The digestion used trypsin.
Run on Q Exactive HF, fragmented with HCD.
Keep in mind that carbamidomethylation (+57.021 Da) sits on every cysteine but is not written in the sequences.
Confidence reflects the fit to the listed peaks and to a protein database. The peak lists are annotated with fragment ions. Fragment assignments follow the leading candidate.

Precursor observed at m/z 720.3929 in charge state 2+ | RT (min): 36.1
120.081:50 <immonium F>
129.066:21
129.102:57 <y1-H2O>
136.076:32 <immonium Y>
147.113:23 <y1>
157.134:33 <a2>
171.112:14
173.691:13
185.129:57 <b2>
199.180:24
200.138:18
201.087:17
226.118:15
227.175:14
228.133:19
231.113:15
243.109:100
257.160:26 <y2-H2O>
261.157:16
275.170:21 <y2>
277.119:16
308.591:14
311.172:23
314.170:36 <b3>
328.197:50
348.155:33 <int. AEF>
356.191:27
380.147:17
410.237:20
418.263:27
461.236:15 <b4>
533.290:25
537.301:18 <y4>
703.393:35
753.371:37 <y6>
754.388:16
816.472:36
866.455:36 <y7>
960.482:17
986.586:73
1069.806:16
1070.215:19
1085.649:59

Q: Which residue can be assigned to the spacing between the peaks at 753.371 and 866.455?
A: The spacing of 113.084 matches leucine or isoleucine (L/I), whose residue mass is 113.084.

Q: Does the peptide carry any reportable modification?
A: None to report.

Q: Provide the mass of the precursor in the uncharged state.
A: 1438.771 Da, found by subtracting 1.00728 from the m/z and multiplying the difference by 2.

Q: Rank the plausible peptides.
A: IAEFLLTDYVQK
Confidence: 99%
Could also be: none

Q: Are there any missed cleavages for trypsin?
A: There are none.

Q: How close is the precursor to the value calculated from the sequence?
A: The error is +0.3 ppm, given a calculated m/z of 720.3927.

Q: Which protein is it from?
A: Uncharacterized protein (H312_00289, A0A059F5M4), residues 328 to 339.